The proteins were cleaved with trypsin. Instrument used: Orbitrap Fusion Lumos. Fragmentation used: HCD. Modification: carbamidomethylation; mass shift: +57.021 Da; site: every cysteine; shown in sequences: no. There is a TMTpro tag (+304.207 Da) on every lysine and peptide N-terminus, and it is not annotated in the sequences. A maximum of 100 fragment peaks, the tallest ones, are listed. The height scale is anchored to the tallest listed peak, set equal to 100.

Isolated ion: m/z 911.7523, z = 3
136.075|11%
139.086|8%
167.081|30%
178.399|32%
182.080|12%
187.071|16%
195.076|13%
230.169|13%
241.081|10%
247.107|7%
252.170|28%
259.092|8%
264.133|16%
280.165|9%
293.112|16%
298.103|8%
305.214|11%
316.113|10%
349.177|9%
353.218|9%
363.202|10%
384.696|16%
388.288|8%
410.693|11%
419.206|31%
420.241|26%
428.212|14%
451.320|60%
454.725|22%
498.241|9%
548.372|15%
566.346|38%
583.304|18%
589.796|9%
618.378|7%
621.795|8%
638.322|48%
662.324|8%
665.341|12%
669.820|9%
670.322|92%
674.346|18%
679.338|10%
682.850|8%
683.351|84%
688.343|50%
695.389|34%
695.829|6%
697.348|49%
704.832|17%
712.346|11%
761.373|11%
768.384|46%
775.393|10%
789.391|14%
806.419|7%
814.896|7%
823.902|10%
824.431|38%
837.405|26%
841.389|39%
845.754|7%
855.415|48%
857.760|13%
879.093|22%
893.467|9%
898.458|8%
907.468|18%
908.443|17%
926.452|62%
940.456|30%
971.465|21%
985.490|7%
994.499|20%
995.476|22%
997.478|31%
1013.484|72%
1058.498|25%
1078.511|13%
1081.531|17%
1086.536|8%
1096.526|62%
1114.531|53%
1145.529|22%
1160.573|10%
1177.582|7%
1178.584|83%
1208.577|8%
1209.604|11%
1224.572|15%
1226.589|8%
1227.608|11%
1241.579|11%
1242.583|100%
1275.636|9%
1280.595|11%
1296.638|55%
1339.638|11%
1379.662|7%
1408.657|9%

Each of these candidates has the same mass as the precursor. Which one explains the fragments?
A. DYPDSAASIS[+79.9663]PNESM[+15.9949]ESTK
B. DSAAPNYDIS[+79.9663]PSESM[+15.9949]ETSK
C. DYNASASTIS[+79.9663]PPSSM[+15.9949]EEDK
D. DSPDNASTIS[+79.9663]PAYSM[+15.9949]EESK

C (DYNASASTIS[+79.9663]PPSSM[+15.9949]EEDK). For the b and y ions, the match counts are 3 for A, 2 for B, 20 for C and 2 for D.

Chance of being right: 99%
Assignments: y8 1242.583, y9²⁺ 670.322, y8-CH4SO 1178.584, b7 1013.484, b8-H2O 1096.526, b6 926.452, y1 451.320, b10-H3PO4 1296.638, b8 1114.531, b3 697.348, b5 855.415, y9-CH4SO²⁺ 638.322, b4 768.384, y4 824.431, y2 566.346, y3 695.389, b1 420.241, b5-H2O 837.405, y6 1058.498, y7 1145.529, p-H3PO4³⁺ 879.093, b7-H2O 995.476, y5 971.465, y6-CH4SO 994.499, y5-CH4SO 907.468, b2 583.304, y7-CH4SO 1081.531, y10-H3PO4²⁺ 704.832, b6-H2O 908.443, y8-H2O 1224.572, y11-H3PO4²⁺ 761.373, y9 1339.638, b9 1227.608, intact tag 305.214, immonium Y 136.075, b9-H2O 1209.604, int. EE-H2O 241.081, b3-H2O 679.338, y10-H3PO4 1408.657, y8-CH4SO²⁺ 589.796, y9-CH4SO 1275.636, y8²⁺ 621.795, int. EE 259.092, a8 1086.536, a6 898.458, a7 985.490, y4-H2O 806.419